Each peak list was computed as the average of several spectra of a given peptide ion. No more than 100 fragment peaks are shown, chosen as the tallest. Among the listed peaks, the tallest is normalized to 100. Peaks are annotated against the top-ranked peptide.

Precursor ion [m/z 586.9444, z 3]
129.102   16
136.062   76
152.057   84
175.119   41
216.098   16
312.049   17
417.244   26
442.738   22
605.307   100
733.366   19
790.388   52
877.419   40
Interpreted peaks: 175.119 [y1 +R], 417.244 [y3 +LE], 605.307 [y5 +GM], 733.366 [y6 +Q], 790.388 [y7 +G], 877.419 [y8 +S], 216.098 [b2 +SQ]
Peptide: SQQHTTQASGQGMLER
How sure: good
Mods: none | Calculated mass: 1757.8115 Da | Share of listed intensity explained: 58% | Order not shown by the fragments: S1-Q2, Q3-A8, G12-M13, L14-E15

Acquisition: The sample under study is from Escherichia coli. Fragmentation = HCD.